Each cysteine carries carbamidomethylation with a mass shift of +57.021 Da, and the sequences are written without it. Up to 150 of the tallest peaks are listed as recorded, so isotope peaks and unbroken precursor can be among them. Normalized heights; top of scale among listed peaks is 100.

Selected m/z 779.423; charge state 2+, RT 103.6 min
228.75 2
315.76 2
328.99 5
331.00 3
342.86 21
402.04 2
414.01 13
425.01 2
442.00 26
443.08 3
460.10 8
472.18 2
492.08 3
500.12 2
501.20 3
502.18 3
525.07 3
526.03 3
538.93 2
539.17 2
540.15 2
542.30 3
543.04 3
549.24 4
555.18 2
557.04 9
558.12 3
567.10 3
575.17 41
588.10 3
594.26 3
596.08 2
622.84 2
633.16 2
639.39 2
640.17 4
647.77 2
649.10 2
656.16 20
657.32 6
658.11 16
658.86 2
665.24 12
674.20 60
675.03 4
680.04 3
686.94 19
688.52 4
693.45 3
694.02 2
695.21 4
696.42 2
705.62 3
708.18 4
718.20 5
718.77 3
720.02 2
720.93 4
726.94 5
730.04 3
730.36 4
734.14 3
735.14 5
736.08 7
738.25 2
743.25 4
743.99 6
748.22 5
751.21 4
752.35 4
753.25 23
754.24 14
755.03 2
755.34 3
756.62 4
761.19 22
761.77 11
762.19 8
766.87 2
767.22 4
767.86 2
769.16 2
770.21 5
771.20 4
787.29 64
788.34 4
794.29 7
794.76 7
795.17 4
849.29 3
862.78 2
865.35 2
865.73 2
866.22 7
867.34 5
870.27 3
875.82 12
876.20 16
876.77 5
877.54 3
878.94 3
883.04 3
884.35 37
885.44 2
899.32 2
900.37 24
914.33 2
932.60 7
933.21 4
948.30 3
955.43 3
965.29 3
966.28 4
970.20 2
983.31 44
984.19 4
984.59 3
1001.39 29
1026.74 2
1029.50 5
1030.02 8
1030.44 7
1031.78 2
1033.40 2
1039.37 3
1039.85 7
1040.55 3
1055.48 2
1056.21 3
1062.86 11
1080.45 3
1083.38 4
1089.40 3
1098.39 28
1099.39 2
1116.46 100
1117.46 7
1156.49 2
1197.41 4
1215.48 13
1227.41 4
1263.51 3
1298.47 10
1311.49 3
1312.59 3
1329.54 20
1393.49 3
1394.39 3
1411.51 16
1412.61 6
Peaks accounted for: 1116.46 [y10], 787.29 [y7], 674.20 [y6], 983.31 [b9], 575.17 [y5], 884.35 [b8], 1001.39 [y9], 1098.39 [b10], 442.00 [b4], 900.37 [y8], 753.25 [b7-18], 342.86 [b3], 656.16 [y6-18 or y12-18^2], 1329.54 [y12], 1411.51 [b13], 658.11 [b6], 1215.48 [y11], 414.01 [a4], 665.24 [y12^2], 1298.47 [b12], 557.04 [b5], 460.10 [y4], 1117.46 [y10 isotope], 1412.61 [b13 isotope], 1227.41 [b11], 640.17 [b6-18], 788.34 [y7 isotope], 984.19 [b9 isotope], 675.03 [y6 isotope], 1080.45 [b10-18], 331.00 [y3], 425.01 [b4-17], 539.17 [b5-18], 885.44 [b8 isotope]
Ranked matches:
#1 DINVDTLIVDEALK | near certain
PTMs: none
Chemical formula: C68H116N16O25
Calculated mass: 1556.8298 Da
Matched intensity: 59%
Bond coverage: 12 of 13
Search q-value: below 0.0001
Order not shown by the fragments: D1-I2

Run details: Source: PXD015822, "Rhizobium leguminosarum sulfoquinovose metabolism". The sample comes from Rhizobium cf. leguminosarum. Sample conditions: material: whole cell lysate; treatment: sulfoquinovose. The digest was prepared with trypsin. Spectra were acquired by CID fragmentation; the instrument was LTQ Orbitrap Elite. Fragment m/z values are accurate only to about 0.5.